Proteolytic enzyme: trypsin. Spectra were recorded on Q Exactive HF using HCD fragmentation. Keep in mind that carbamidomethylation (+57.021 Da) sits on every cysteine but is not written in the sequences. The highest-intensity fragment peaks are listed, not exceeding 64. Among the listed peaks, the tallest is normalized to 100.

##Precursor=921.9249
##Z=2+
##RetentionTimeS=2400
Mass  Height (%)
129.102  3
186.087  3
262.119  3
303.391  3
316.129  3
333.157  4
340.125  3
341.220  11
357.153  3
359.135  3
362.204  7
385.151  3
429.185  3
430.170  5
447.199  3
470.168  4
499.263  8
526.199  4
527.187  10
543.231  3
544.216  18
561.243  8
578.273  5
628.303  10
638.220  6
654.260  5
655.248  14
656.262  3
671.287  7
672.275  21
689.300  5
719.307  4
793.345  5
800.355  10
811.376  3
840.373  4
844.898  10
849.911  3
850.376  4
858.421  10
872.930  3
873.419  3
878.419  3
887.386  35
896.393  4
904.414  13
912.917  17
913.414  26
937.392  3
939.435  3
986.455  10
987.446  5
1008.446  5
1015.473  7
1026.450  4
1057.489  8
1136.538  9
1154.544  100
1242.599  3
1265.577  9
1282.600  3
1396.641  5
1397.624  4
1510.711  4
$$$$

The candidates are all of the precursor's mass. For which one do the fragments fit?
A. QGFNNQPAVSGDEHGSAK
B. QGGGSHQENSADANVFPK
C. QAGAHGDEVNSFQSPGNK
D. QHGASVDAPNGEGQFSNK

A = QGFNNQPAVSGDEHGSAK.

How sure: 99%
Fragment matches:
  362.204 y_4
  499.263 y_5
  628.303 y_6
  800.355 y_8
  887.386 y_9
  986.455 y_10
  1057.489 y_11
  1154.544 y_12
  1282.600 y_13
  1396.641 y_14
  186.087 b_2
  333.157 b_3
  447.199 b_4
  561.243 b_5
  689.300 b_6
  129.102 y_1-H2O
  1136.538 y_12-H2O
  1265.577 y_13-NH3
  316.129 b_3-NH3
  429.185 b_4-H2O
  430.170 b_4-NH3
  543.231 b_5-H2O
  544.216 b_5-NH3
  671.287 b_6-H2O
  672.275 b_6-NH3
  840.373 b_8-NH3
  939.435 b_9-NH3
  912.917 precursor-H2O++
  913.414 precursor-NH3++
  262.119 internal FN
  357.153 internal NNQ